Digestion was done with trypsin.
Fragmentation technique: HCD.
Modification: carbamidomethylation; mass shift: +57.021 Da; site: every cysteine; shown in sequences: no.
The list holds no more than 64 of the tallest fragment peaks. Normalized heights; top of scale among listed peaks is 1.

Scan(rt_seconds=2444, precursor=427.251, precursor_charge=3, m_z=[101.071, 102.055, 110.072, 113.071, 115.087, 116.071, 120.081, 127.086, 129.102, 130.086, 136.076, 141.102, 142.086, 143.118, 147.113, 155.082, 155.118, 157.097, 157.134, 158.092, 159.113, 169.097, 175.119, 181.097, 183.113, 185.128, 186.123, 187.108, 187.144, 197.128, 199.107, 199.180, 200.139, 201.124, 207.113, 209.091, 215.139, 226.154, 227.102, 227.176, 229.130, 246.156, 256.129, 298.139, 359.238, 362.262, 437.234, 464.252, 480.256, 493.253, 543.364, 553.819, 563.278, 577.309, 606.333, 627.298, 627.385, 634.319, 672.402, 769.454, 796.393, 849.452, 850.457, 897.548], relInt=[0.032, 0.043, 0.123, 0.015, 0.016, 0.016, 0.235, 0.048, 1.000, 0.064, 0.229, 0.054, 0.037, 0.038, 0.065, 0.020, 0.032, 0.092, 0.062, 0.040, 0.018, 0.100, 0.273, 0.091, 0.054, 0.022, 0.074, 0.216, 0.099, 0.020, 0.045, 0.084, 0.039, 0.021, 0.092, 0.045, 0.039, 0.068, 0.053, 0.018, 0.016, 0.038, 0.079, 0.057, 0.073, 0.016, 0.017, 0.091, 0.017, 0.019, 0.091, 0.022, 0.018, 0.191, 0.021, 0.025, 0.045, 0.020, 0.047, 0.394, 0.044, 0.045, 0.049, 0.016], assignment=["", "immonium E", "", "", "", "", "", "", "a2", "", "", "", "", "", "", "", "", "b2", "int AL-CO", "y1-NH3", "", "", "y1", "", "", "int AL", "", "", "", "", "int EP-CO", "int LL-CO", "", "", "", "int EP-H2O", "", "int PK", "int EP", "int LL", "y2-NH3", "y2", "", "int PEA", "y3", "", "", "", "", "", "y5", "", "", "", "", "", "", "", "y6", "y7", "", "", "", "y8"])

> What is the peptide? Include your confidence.
1. GVEPKPEALLAR (prob. 99%)

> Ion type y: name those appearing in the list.
y1, y2, y3, y5, y6, y7 and y8.

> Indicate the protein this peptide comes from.
Microtubule-associated serine/threonine-protein kinase 4 (MAST4, O15021), residues 2078 to 2089.